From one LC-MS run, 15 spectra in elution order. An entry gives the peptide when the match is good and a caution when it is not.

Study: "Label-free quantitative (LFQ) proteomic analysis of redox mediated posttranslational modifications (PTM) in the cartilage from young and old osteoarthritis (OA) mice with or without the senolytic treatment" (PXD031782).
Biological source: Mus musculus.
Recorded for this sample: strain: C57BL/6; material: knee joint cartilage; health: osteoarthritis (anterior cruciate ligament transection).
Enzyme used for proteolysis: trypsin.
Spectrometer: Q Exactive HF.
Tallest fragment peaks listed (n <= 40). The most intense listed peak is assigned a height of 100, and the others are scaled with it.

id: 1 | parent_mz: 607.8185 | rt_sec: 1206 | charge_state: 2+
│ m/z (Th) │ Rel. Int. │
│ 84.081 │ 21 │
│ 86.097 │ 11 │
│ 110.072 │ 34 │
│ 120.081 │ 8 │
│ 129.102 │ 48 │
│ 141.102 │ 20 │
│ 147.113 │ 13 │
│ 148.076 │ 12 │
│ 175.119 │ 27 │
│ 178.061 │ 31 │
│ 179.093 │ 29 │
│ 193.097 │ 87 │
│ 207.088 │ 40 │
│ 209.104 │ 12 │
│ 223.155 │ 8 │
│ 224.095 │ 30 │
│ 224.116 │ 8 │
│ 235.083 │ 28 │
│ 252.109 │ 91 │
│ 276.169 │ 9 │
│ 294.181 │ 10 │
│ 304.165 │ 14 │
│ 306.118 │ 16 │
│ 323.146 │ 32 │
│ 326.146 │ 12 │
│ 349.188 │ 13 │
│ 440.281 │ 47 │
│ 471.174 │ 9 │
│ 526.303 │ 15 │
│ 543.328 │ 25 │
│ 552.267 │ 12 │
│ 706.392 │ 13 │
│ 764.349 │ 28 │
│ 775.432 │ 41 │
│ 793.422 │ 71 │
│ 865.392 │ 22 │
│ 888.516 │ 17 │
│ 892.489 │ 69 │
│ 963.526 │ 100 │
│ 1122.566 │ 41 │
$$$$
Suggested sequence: GH(cam)AVSYPASIR
Reliability: 45%
Close rivals: (cam)-GHAVSYPASIR, 25%
Positional isomers that this scan does not fully resolve.
Measured neutral mass: 1213.622 Da
Fragment ions, assuming the first: y1+ at 175.119, y5+ at 543.328, y6+ at 706.392, y7+ at 793.422, y8+ at 892.489, y9+ at 963.526, b2+ at 252.109, b3+ at 323.146, y5-NH3+ at 526.303, a2+ at 224.116, L/I immonium at 86.097, H immonium at 110.072

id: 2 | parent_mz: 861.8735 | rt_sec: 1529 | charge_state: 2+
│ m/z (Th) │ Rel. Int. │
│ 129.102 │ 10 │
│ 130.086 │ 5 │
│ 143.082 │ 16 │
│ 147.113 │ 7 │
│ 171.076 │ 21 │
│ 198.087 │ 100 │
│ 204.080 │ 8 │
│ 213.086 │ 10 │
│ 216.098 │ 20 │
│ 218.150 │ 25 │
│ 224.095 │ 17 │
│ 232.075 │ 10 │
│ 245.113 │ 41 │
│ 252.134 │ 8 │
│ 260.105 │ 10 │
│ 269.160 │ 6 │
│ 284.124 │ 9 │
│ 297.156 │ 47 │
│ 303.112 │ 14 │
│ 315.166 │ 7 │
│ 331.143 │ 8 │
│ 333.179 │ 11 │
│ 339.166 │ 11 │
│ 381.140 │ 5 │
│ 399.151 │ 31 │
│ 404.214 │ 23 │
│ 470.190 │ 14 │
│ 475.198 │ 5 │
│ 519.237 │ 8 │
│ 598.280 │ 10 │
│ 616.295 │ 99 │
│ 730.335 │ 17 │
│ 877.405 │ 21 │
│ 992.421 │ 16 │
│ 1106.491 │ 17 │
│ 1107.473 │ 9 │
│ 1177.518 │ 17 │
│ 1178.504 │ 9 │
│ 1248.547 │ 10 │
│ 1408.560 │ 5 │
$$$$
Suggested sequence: (cam)-GTVC(cam)AANDFNPDADAK
Reliability: 70%
Measured neutral mass: 1721.732 Da
Fragment ions: y1+ at 147.113, y2+ at 218.150, y3+ at 333.179, y4+ at 404.214, y5+ at 519.237, y6+ at 616.295, y7+ at 730.335, y8+ at 877.405, y9+ at 992.421, y10+ at 1106.491, y11+ at 1177.518, y12+ at 1248.547, y13+ at 1408.560, b2+ at 216.098, b3+ at 315.166, b4+ at 475.198, y1-H2O+ at 129.102, y1-NH3+ at 130.086, y6-H2O+ at 598.280, b2-H2O+ at 198.087, b3-H2O+ at 297.156, AA internal at 143.082, C(cam)A-CO internal at 204.080, PD internal at 213.086, C(cam)A internal at 232.075, VC(cam) internal at 260.105, PDA internal at 284.124, C(cam)AA internal at 303.112, VC(cam)A internal at 331.143, PDAD internal at 399.151, PDADA internal at 470.190

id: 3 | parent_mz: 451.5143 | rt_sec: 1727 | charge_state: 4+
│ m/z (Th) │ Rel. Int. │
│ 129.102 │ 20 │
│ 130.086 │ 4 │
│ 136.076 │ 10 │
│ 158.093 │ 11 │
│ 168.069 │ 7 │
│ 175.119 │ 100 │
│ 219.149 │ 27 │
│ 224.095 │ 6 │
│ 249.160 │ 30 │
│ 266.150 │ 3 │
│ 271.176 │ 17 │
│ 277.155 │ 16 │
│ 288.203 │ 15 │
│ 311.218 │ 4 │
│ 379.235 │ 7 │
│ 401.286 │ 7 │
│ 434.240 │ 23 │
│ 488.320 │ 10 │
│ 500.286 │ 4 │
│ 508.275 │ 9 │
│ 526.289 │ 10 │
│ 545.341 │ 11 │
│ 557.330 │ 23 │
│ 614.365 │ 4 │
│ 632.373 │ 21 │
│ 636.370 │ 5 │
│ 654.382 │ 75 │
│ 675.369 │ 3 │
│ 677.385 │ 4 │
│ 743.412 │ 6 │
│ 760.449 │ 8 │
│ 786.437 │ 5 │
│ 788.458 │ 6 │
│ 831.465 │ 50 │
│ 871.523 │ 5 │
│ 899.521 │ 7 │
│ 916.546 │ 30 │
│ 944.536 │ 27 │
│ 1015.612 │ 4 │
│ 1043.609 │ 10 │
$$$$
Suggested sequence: (cam)-VGGHLRPGIVQSGSIIR
Reliability: 70%
Measured neutral mass: 1802.028 Da
Fragment ions: y1+ at 175.119, y2+ at 288.203, y3+ at 401.286, y4+ at 488.320, y5+ at 545.341, y6+ at 632.373, b6+ at 677.385, b8+ at 831.465, b9+ at 944.536, b10+ at 1043.609, y1-NH3+ at 158.093, y2-NH3+ at 271.176, y6-H2O+ at 614.365, y7-NH3+ at 743.412, a1+ at 129.102, a9+ at 916.546, a10+ at 1015.612

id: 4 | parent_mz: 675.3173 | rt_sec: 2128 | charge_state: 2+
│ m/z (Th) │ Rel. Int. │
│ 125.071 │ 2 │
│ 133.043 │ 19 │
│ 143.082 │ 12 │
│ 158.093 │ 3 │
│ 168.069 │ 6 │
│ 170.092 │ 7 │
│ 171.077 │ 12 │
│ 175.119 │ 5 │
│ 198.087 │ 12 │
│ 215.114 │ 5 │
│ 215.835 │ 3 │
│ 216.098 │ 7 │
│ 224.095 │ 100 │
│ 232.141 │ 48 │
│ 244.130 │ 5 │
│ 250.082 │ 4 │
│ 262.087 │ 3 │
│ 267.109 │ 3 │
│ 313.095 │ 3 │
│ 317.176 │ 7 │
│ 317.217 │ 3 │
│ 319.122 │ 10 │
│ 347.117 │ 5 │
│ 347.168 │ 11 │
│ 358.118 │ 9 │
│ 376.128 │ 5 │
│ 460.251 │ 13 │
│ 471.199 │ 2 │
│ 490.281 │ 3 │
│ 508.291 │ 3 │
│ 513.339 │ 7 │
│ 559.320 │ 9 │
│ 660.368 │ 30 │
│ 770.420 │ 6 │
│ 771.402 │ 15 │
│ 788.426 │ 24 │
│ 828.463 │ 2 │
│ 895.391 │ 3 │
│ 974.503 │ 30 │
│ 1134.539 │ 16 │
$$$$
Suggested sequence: (cam)-GTC(cam)WQTVIDGR
Reliability: 70%
Measured neutral mass: 1348.620 Da
Fragment ions: y1+ at 175.119, y2+ at 232.141, y3+ at 347.168, y4+ at 460.251, y5+ at 559.320, y6+ at 660.368, y7+ at 788.426, y8+ at 974.503, y9+ at 1134.539, b2+ at 216.098, b3+ at 376.128, y1-NH3+ at 158.093, y2-NH3+ at 215.114, y7-H2O+ at 770.420, y7-NH3+ at 771.402, b2-H2O+ at 198.087, b3-H2O+ at 358.118, TC(cam) internal at 262.087, C(cam)W-CO internal at 319.122, C(cam)W internal at 347.117, C(cam) immonium at 133.043

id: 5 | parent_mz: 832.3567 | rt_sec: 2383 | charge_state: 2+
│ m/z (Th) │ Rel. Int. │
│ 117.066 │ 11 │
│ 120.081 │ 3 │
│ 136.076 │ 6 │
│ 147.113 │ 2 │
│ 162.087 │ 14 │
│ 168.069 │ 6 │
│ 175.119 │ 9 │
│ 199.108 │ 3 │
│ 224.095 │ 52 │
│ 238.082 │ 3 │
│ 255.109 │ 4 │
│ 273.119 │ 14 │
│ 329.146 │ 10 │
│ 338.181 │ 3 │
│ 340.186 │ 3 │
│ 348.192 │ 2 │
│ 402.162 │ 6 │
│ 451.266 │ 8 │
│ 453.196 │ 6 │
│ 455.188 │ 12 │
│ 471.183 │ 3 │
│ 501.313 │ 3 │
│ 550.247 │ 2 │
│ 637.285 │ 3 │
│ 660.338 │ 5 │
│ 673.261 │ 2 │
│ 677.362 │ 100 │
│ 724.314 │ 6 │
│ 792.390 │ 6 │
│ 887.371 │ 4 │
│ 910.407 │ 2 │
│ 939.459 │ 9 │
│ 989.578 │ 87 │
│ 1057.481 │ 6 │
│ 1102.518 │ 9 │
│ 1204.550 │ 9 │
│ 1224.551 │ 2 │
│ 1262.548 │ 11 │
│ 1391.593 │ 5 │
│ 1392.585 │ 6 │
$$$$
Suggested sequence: (cam)-SQEC(cam)YFDPELYR
Reliability: 75%
Measured neutral mass: 1662.699 Da
Fragment ions: y1+ at 175.119, y2+ at 338.181, y3+ at 451.266, y5+ at 677.362, y6+ at 792.390, y7+ at 939.459, y8+ at 1102.518, y9+ at 1262.548, y10+ at 1391.593, b2+ at 273.119, b3+ at 402.162, y5-NH3+ at 660.338, b2-H2O+ at 255.109, a1+ at 117.066, PEL internal at 340.186, F immonium at 120.081, Y immonium at 136.076, y10+ iso1 at 1392.585

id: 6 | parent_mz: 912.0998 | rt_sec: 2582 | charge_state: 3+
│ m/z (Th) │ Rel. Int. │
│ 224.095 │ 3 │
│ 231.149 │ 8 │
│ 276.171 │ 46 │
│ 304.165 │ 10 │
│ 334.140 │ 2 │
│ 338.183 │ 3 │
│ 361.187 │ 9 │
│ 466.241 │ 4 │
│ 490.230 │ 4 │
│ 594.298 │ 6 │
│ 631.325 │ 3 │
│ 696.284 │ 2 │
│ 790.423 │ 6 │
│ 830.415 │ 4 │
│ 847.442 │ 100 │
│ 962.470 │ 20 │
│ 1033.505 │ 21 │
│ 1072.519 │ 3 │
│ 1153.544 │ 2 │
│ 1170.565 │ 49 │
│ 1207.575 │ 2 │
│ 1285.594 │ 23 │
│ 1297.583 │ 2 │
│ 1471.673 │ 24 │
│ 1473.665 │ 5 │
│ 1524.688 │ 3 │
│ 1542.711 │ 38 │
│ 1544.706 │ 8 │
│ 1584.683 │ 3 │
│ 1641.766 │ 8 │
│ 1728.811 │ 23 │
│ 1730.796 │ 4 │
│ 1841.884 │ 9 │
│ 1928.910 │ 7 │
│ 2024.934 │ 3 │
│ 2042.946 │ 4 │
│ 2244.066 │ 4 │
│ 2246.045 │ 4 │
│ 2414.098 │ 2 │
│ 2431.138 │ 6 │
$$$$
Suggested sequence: (cam)-VFGETTNSLSVAWDHADGPVQQYR
Reliability: 70%
Measured neutral mass: 2733.278 Da
Fragment ions: y2+ at 338.183, y3+ at 466.241, y4+ at 594.298, y6+ at 790.423, y7+ at 847.442, y8+ at 962.470, y9+ at 1033.505, y10+ at 1170.565, y11+ at 1285.594, y12+ at 1471.673, y13+ at 1542.711, y14+ at 1641.766, y15+ at 1728.811, y16+ at 1841.884, y17+ at 1928.910, y19++ at 1072.519, y22+ at 2431.138, b2+ at 304.165, b3+ at 361.187, b4+ at 490.230, y7-NH3+ at 830.415, y10-NH3+ at 1153.544, y13-H2O+ at 1524.688, y22-NH3+ at 2414.098, a2+ at 276.171, FGE internal at 334.140

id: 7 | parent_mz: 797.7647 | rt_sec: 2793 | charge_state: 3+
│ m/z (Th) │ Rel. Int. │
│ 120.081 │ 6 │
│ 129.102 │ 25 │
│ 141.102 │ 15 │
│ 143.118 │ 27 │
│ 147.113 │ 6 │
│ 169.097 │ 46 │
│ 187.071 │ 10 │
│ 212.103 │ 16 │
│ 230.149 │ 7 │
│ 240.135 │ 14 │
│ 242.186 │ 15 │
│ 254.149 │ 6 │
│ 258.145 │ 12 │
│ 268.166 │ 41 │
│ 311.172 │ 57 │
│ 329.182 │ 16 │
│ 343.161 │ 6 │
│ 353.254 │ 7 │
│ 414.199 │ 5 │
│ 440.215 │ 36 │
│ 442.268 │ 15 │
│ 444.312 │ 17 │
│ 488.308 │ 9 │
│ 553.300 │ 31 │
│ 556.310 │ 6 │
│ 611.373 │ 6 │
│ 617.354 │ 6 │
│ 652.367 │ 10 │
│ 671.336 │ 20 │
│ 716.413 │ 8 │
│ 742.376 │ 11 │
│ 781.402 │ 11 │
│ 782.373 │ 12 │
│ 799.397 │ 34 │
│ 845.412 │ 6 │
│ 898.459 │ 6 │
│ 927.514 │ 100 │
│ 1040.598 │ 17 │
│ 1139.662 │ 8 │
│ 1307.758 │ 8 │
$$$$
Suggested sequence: (cam)-ISAINDAGVGEPAVIPNVEIVEK
Reliability: 75%
Measured neutral mass: 2390.272 Da
Fragment ions: y1+ at 147.113, y4+ at 488.308, y5+ at 617.354, y6+ at 716.413, y8+ at 927.514, y9+ at 1040.598, y10+ at 1139.662, y12+ at 1307.758, b2+ at 258.145, b3+ at 329.182, b4+ at 442.268, b5+ at 556.310, b6+ at 671.336, b7+ at 742.376, b8+ at 799.397, b9+ at 898.459, y1-H2O+ at 129.102, b2-H2O+ at 240.135, b3-H2O+ at 311.172, b8-NH3+ at 782.373, a1+ at 143.118, a2+ at 230.149, PA-CO internal at 141.102, PA internal at 169.097, DA internal at 187.071, PN internal at 212.103, PAV internal at 268.166, IND internal at 343.161, AIND internal at 414.199, PNVE internal at 440.215, PNVEI internal at 553.300, PNVEIV internal at 652.367

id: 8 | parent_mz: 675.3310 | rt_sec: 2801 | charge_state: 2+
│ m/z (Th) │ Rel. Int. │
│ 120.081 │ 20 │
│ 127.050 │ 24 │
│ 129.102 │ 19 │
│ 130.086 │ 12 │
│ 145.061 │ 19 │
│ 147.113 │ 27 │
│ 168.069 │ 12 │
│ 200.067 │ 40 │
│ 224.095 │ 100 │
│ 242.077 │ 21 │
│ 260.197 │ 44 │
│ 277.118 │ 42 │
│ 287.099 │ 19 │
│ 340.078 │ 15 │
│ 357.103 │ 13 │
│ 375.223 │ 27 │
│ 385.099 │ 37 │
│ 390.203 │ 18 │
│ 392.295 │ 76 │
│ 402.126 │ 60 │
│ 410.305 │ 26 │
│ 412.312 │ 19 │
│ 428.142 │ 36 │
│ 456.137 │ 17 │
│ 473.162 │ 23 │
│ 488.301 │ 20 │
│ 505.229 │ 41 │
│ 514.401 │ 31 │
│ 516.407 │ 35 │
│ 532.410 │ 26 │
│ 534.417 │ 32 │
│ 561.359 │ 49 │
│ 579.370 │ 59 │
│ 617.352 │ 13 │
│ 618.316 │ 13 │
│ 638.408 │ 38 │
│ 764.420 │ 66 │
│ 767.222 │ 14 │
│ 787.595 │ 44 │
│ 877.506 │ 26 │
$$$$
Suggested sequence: (cam)-DNDAIFEIDIK
Reliability: 65%
Close rivals: D(cam)NDAIFEIDIK, 5%
Positional isomers that this scan does not fully resolve.
Measured neutral mass: 1348.647 Da
Fragment ions, assuming the first: y1+ at 147.113, y2+ at 260.197, y3+ at 375.223, y5+ at 617.352, y6+ at 764.420, y7+ at 877.506, b2+ at 287.099, b3+ at 402.126, b4+ at 473.162, y1-H2O+ at 129.102, y1-NH3+ at 130.086, b3-NH3+ at 385.099, b4-NH3+ at 456.137, a1+ at 145.061, IFE internal at 390.203, FEID internal at 505.229, F immonium at 120.081

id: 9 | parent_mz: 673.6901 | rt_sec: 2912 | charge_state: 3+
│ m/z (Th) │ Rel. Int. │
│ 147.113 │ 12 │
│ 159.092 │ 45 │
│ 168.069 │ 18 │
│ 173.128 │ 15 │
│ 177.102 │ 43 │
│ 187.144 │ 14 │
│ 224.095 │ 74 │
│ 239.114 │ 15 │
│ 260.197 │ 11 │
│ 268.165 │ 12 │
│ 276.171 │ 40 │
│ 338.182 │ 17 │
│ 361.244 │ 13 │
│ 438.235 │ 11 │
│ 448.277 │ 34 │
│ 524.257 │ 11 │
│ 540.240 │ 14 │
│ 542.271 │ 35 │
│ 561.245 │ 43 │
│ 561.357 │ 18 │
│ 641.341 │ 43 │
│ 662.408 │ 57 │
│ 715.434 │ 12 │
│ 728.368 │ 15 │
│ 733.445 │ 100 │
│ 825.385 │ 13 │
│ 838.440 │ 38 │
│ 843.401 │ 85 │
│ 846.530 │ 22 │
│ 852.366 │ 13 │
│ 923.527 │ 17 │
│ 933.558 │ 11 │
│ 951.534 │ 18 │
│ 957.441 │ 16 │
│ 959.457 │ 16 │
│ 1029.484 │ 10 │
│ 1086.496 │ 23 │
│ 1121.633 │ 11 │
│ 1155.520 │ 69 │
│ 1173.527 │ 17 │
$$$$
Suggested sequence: (cam)-FVTHVSDWGSLATISTIK
Reliability: 60%
Close rivals: FVTH(cam)VSDWGSLATISTIK, 10%
Positional isomers that this scan does not fully resolve.
Measured neutral mass: 2018.048 Da
Fragment ions, assuming the first: y1+ at 147.113, y2+ at 260.197, y3+ at 361.244, y4+ at 448.277, y5+ at 561.357, y6+ at 662.408, y7+ at 733.445, y8+ at 846.530, y9+ at 933.558, b4+ at 542.271, b5+ at 641.341, b6+ at 728.368, b7+ at 843.401, b8+ at 1029.484, b9+ at 1086.496, b10+ at 1173.527, y7-H2O+ at 715.434, b4-H2O+ at 524.257, b7-H2O+ at 825.385, b10-H2O+ at 1155.520, a1+ at 177.102, a2+ at 276.171, TH internal at 239.114, VTH internal at 338.182, W immonium at 159.092

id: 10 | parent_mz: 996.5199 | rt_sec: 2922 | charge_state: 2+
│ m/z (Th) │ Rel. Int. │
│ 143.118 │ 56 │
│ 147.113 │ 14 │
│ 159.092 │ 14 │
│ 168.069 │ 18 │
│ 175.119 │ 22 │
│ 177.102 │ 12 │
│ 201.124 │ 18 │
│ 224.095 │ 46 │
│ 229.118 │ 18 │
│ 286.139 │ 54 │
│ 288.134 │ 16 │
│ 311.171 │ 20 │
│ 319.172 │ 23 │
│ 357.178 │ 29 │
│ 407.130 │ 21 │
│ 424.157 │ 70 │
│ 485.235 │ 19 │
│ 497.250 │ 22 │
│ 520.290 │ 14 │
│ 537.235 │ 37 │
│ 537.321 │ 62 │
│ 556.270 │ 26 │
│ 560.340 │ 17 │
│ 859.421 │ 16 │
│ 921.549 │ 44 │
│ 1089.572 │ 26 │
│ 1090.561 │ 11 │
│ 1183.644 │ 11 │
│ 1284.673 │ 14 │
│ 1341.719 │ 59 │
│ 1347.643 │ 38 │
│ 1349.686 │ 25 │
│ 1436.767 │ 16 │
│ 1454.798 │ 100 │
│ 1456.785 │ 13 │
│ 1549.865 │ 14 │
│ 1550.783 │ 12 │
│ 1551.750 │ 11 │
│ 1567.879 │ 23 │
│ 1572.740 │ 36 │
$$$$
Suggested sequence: (cam)-LDAQASFLSEELAAQTIK
Reliability: 40%
Measured neutral mass: 1991.025 Da
Fragment ions: y1+ at 147.113, y5+ at 560.340, y10+ at 1089.572, y13+ at 1436.767, b2+ at 286.139, b3+ at 357.178, b4+ at 485.235, b5+ at 556.270, a1+ at 143.118

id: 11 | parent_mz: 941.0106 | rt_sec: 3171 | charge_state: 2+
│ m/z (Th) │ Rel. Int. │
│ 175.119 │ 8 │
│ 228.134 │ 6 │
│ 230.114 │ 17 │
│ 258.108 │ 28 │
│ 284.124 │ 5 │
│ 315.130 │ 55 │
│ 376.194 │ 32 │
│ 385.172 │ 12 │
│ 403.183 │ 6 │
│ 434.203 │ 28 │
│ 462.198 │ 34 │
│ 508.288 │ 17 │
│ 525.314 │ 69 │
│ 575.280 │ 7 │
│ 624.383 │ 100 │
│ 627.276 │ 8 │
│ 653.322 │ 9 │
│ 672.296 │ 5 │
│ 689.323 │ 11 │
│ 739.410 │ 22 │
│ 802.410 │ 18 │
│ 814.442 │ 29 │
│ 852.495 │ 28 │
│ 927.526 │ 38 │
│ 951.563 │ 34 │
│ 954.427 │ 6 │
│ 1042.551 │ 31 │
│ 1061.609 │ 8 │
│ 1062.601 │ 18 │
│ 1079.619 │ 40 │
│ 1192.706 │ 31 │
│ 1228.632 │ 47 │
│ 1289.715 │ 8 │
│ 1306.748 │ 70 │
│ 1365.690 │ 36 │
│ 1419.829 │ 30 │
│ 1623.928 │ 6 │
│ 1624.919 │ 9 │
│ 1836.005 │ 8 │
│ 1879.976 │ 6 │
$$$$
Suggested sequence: (cam)-AEGFINLQVIDVPGPVR
Reliability: 65%
Measured neutral mass: 1880.007 Da
Fragment ions: y1+ at 175.119, y5+ at 525.314, y6+ at 624.383, y7+ at 739.410, y8+ at 852.495, y9+ at 951.563, y10+ at 1079.619, y11+ at 1192.706, y12+ at 1306.748, y13+ at 1419.829, y15+ at 1623.928, b2+ at 258.108, b3+ at 315.130, b4+ at 462.198, b5+ at 575.280, b6+ at 689.323, b7+ at 802.410, y5-NH3+ at 508.288, y10-H2O+ at 1061.609, y10-NH3+ at 1062.601, y12-NH3+ at 1289.715, b6-NH3+ at 672.296, a2+ at 230.114, a4+ at 434.203, IN internal at 228.134, y15+ iso1 at 1624.919

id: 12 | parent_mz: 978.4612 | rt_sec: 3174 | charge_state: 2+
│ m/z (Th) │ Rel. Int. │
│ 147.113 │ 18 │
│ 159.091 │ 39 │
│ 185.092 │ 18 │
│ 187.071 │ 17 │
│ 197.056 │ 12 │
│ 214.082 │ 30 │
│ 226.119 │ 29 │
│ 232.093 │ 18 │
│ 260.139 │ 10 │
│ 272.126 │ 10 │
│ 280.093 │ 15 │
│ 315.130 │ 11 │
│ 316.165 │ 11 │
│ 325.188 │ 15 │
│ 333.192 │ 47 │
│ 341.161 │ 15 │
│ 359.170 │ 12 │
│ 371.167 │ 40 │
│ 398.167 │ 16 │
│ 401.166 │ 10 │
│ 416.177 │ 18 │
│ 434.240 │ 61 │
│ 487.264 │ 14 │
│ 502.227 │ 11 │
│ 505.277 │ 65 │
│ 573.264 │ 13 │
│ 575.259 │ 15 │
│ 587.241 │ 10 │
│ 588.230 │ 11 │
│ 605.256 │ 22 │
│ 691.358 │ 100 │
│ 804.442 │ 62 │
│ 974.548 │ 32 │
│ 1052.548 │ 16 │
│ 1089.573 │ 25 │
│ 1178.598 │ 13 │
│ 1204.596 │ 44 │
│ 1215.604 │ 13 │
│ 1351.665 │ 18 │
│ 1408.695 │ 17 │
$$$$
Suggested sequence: (cam)-SSTTNGFDDGIIWATWK
Reliability: 65%
Measured neutral mass: 1954.908 Da
Fragment ions: y1+ at 147.113, y2+ at 333.192, y3+ at 434.240, y4+ at 505.277, y5+ at 691.358, y6+ at 804.442, y8+ at 974.548, y9+ at 1089.573, y10+ at 1204.596, y11+ at 1351.665, y12+ at 1408.695, b2+ at 232.093, b6+ at 605.256, y2-NH3+ at 316.165, y4-H2O+ at 487.264, b2-H2O+ at 214.082, b3-H2O+ at 315.130, b4-H2O+ at 416.177, b6-H2O+ at 587.241, b6-NH3+ at 588.230, WAT-H2O internal at 341.161, WAT internal at 359.170, DDGI internal at 401.166, W immonium at 159.091

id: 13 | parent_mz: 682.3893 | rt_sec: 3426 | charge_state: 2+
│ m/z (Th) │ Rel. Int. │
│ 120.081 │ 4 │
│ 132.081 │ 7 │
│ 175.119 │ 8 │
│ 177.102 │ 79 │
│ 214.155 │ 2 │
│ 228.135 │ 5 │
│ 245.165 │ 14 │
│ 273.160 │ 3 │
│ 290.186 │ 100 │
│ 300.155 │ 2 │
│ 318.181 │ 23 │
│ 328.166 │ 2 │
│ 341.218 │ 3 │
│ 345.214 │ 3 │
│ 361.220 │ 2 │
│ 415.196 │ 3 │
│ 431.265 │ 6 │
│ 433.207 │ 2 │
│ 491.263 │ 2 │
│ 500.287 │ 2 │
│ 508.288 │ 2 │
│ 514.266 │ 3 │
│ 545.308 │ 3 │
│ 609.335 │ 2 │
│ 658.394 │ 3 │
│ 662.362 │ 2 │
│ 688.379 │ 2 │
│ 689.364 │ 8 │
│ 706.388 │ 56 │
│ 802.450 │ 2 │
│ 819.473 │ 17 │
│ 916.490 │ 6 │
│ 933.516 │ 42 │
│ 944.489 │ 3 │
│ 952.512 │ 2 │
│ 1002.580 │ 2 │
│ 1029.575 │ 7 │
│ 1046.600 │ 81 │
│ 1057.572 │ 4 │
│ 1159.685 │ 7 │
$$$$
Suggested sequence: (cam)-FILNLPTFSVR
Reliability: 85%
Backbone bonds with an ion: 9 of 10 | Measured neutral mass: 1362.764 Da
Fragment ions: y1+ at 175.119, y3+ at 361.220, y4+ at 508.288, y5+ at 609.335, y6+ at 706.388, y7+ at 819.473, y8+ at 933.516, y9+ at 1046.600, y10+ at 1159.685, b2+ at 318.181, b3+ at 431.265, b4+ at 545.308, b5+ at 658.394, y4-NH3+ at 491.263, y6-H2O+ at 688.379, y6-NH3+ at 689.364, y7-NH3+ at 802.450, y8-NH3+ at 916.490, y9-NH3+ at 1029.575, a1+ at 177.102, a2+ at 290.186, LN internal at 228.135, ILN internal at 341.218, PTFS internal at 433.207, F immonium at 120.081

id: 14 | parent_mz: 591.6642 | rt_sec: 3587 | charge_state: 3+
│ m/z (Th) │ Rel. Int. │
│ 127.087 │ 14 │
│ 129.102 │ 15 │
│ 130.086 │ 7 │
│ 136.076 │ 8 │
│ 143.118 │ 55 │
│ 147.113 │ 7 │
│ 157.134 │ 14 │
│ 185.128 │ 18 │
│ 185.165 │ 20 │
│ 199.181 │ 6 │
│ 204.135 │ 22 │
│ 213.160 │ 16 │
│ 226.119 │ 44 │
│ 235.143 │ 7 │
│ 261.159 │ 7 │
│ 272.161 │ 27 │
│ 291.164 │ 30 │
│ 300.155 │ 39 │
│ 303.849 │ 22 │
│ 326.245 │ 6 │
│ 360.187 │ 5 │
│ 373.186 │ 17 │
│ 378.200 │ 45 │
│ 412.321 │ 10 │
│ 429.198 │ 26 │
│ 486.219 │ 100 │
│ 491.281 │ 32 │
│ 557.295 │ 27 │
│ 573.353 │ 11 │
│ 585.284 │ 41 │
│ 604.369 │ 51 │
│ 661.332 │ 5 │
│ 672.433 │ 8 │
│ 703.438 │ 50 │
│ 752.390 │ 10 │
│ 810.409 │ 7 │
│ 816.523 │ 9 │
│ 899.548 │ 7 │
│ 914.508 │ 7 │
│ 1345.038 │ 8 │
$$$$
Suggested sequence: (cam)-IEEGVPQFLVLISSGK
Reliability: 75%
Measured neutral mass: 1771.971 Da
Fragment ions: y1+ at 147.113, y2+ at 204.135, y3+ at 291.164, y4+ at 378.200, y5+ at 491.281, y6+ at 604.369, y7+ at 703.438, y8+ at 816.523, b2+ at 300.155, b3+ at 429.198, b4+ at 486.219, b5+ at 585.284, b7+ at 810.409, y1-H2O+ at 129.102, y1-NH3+ at 130.086, y4-H2O+ at 360.187, a1+ at 143.118, a2+ at 272.161, a5+ at 557.295, LV-CO internal at 185.165, LV internal at 213.160, PQ internal at 226.119, FL internal at 261.159, LVL internal at 326.245, PQF internal at 373.186

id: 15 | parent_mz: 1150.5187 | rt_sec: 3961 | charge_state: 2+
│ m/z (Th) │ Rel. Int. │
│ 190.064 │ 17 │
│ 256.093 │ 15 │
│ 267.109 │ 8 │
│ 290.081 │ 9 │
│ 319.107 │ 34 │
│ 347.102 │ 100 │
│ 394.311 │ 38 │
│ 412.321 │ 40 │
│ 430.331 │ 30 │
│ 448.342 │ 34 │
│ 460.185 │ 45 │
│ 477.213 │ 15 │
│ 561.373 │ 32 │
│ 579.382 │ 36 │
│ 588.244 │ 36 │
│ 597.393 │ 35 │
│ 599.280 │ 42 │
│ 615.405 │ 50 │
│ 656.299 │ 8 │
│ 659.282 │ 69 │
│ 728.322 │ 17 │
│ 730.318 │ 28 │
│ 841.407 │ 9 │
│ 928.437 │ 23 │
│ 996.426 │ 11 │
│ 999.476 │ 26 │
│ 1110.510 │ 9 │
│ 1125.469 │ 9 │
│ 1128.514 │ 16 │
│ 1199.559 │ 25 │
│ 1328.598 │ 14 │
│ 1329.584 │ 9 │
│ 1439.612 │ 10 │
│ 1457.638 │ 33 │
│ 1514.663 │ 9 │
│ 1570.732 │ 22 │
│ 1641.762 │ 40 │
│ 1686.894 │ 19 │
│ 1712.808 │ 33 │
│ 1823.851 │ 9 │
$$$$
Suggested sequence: (cam)-C(cam)ELQAALEEAEASLEHEEGK
Reliability: 35%
Close rivals: (cam)-C(cam)EIQAALEEAEASLEHEEGK, 35%
I/L variants: identical fragment masses.
Measured neutral mass: 2299.023 Da
Fragment ions, assuming the first: y5+ at 599.280, y6+ at 728.322, y7+ at 841.407, y8+ at 928.437, y9+ at 999.476, y10+ at 1128.514, y11+ at 1199.559, y12+ at 1328.598, y13+ at 1457.638, y14+ at 1570.732, y15+ at 1641.762, y16+ at 1712.808, b2+ at 347.102, b3+ at 460.185, b4+ at 588.244, b5+ at 659.282, b6+ at 730.318, y10-H2O+ at 1110.510, a1+ at 190.064, a2+ at 319.107, EH internal at 267.109